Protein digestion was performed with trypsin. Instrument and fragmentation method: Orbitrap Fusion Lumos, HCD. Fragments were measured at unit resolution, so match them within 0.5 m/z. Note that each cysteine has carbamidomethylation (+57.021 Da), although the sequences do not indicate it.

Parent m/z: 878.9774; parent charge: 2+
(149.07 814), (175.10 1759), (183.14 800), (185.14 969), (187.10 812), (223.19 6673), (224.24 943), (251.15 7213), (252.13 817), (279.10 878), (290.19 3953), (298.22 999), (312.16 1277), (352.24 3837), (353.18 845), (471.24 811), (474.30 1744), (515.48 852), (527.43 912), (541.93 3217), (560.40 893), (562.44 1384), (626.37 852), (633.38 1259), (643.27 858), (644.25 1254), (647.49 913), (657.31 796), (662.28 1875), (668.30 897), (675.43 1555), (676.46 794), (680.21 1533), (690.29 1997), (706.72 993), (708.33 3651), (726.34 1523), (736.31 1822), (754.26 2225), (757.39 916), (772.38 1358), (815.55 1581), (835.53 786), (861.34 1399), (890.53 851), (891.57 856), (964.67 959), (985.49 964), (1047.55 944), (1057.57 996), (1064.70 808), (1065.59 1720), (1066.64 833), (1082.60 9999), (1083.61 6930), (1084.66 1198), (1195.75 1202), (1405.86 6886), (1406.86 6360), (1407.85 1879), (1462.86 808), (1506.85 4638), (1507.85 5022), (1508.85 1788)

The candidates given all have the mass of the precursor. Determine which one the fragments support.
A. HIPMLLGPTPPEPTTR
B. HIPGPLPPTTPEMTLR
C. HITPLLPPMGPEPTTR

C fits best. Matched b and y ion counts: 6 for A, 6 for B and 16 for C.

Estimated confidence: very strong
Explained peaks:
y1: 175.10
y4: 474.30
y7: 757.39
y9: 985.49
y10: 1082.60
y10 2+: 541.93
y11: 1195.75
y13: 1405.86
y14: 1506.85
b2: 251.15
b3: 352.24
b5: 562.44
b6: 675.43
b7: 772.38
b10: 1057.57
y10-NH3: 1065.59
b6-H2O: 657.31
a2: 223.19
a6: 647.49
b3 isotope: 353.18
b6 isotope: 676.46
y10-NH3 isotope: 1066.64
y10 isotope: 1083.61
y13 isotope: 1406.86
y14 isotope: 1507.85